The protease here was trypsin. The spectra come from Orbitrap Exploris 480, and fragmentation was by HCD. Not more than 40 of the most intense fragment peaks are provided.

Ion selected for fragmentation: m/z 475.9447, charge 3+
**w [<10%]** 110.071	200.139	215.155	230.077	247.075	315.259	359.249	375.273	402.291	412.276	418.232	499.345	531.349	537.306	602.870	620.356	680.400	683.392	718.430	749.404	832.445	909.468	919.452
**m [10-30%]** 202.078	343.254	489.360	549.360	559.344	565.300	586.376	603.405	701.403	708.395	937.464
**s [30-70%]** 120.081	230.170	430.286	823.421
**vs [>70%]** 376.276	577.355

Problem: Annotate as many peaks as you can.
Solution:
376.276 → y(1)
577.355 → b(3)
430.286 → b(2)
823.421 → b(5)
120.081 → Imm-F
230.170 → tag ion
701.403 → y(4)-17
549.360 → a(3)
489.360 → y(2)
343.254 → b(1)
586.376 → y(3)-17
937.464 → b(6)
708.395 → b(4)
559.344 → b(3)-18
603.405 → y(3)
718.430 → y(4)
412.276 → b(2)-18
315.259 → a(1)
402.291 → a(2)
230.077 → internal-DN
680.400 → a(4)
247.075 → internal-MD
909.468 → a(6)
919.452 → b(6)-18
832.445 → y(5)-17
359.249 → y(1)-17

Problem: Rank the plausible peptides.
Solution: [TMT6plex]-LSFMDNLK[TMT6plex]
Match probability: 0.99

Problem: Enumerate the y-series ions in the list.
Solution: y1, y2, y3 and y4.

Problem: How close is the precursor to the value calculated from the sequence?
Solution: The deviation from the calculated m/z of 475.9440 is +1.4 ppm.